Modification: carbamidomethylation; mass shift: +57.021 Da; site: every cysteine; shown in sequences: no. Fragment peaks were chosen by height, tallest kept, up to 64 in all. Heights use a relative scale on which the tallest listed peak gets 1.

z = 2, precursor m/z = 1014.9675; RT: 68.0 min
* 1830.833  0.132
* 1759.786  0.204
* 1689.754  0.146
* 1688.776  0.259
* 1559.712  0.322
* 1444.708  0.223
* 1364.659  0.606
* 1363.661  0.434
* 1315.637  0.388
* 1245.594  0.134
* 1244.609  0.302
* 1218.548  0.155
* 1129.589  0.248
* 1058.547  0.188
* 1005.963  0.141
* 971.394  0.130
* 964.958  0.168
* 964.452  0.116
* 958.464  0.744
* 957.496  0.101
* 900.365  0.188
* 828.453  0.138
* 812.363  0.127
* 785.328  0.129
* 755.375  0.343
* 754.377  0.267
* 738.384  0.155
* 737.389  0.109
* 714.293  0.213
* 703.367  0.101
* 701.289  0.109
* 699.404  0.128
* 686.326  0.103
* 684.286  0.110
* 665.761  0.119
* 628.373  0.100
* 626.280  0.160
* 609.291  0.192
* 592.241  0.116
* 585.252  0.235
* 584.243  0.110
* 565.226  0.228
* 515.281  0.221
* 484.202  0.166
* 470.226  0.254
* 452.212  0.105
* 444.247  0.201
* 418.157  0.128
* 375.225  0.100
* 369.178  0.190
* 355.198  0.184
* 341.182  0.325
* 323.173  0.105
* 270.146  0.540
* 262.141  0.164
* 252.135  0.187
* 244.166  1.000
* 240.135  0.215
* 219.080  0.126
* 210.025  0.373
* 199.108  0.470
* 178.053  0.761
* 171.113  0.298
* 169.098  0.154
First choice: TPAAEDEADATEEALAAEPK
Chance of being right: 0.99
Runners-up: none in contention
Mods: none
Peak labels:
y2	244.166
b3	270.146
b2	199.108
y13	1315.637
b4	341.182
y15	1559.712
y12	1244.609
a2	171.113
y16	1688.776
b5	470.226
y11	1129.589
b6	585.252
y14	1444.708
y5	515.281
int. PAA	240.135
b7	714.293
y17	1759.786
y4	444.247
int. PAAE	369.178
b9	900.365
y10	1058.547
b3-H2O	252.135
y3-H2O	355.198
y19++ isotope	964.958
int. PAAED	484.202
int. PA	169.098
precursor-H2O++	1005.963
y8	828.453
y18	1830.833
b10	971.394
b8	785.328
y7	699.404
y19++	964.452
b4-H2O	323.173
b5-H2O	452.212
y9	957.496
y6	628.373

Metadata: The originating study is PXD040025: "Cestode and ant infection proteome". Source species: Temnothorax nylanderi. Proteolysis: trypsin. Instrument = Q Exactive HF; fragmentation = HCD.